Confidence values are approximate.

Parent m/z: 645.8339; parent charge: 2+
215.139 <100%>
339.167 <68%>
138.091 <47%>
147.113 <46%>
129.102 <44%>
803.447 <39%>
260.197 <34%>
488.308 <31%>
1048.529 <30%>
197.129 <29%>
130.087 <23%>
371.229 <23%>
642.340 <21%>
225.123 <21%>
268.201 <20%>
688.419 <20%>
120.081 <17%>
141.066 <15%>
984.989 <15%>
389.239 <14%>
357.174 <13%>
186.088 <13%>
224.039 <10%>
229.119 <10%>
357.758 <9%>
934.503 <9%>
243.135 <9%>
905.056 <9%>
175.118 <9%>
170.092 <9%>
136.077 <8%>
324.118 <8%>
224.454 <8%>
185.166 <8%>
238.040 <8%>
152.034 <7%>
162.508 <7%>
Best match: ELNMDSIVEIK
Reliability: 99%
Lower-ranked matches: nothing close
Modifications: none; Formula: C55H95N13O20S; Monoisotopic mass: 1289.6537 Da; Precursor error: -0.4 ppm; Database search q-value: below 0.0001; Source protein: tRNA hydroxylation protein P2 (trhP2, O32035); Protein's organism: Bacillus subtilis; Stretches of unproven order: E1-L2, S6-I7
Fragment assignments:
129.10,y1-H2O
130.09,y1-NH3
147.11,y1
215.14,a2
225.12,b2-H2O
229.12,internal VE
243.14,b2
260.20,y2
339.17,b3-H2O
357.17,b3
371.23,y3-H2O
389.24,y3
488.31,y4
688.42,y6
803.45,y7
934.50,y8
1048.53,y9

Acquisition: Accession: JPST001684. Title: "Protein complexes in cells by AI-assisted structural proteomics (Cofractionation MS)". Sample source (organism): Bacillus subtilis subsp. subtilis str. 168. Recorded for this sample: strain: 168. Digestion of the proteins employed trypsin. The data come from Q Exactive.